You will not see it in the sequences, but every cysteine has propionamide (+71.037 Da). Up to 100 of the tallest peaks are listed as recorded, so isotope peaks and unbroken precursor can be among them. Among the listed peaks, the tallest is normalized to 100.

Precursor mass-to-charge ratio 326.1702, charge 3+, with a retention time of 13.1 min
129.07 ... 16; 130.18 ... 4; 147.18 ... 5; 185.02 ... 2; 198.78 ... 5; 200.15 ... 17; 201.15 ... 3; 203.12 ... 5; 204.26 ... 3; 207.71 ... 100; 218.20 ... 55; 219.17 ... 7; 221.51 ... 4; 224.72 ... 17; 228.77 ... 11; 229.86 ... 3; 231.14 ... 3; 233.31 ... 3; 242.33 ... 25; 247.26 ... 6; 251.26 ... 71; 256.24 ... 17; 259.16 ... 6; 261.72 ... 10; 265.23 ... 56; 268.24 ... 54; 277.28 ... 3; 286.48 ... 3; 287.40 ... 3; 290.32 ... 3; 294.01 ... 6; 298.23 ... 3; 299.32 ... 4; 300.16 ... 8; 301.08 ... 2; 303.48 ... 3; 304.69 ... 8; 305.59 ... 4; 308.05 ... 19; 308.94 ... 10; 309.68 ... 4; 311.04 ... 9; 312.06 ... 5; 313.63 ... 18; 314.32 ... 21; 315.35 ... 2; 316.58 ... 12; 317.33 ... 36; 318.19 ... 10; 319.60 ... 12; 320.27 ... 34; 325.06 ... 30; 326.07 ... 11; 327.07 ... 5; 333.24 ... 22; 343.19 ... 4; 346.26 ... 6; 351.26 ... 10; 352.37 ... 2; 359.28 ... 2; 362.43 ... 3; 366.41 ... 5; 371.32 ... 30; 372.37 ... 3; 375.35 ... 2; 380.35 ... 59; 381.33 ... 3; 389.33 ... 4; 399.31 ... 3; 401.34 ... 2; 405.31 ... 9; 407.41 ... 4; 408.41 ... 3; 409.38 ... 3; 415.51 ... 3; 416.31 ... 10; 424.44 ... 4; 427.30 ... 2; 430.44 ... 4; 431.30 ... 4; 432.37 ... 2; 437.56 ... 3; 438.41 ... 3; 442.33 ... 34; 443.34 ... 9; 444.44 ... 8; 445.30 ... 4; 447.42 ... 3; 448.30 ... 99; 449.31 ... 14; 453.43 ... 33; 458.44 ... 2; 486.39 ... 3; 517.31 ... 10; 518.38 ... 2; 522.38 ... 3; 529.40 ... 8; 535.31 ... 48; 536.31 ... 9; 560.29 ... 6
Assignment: AKEISDDAK (99%)
Mods: none | Elemental formula: C40H69N11O17 | Monoisotopic mass: 975.4873 Da | Precursor error: +1.5 ppm | Backbone bonds with an ion: 7 of 8 | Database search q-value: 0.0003 | Protein match: Precursor of the S-layer proteins (slpA, Q183M8) | Position in protein: 567-575 | Taxon: Clostridioides difficile | Order taken from the database: E3-I4
Fragment annotation:
y1	147.18
b2	200.15
y2	218.20
y4++	224.72
b5-H2O++	256.24
b5++	265.23
y5++	268.24
precursor-H2O+++	320.27
y3	333.24
b7++	380.35
b4	442.33
b4 iso1	443.34
y4	448.30
y4 iso1	449.31
y8++	453.43
b5	529.40
y5	535.31
y5 iso1	536.31

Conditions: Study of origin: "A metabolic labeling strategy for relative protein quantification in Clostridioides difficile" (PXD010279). This sample is of Clostridioides difficile 630 origin. Sample details: strain: 630Δerm; material: cells; extract: cytosolic protein fraction; medium: brain heart infusion (BHI) complex medium; time: late exponential phase; internal standard: 15N-labelled cells grown on 15N-CDCM. Proteins were cut into peptides with trypsin. Fragment spectra were generated by CID and measured on LTQ Orbitrap Velos. MS2 resolution: low (0.5 m/z tolerance).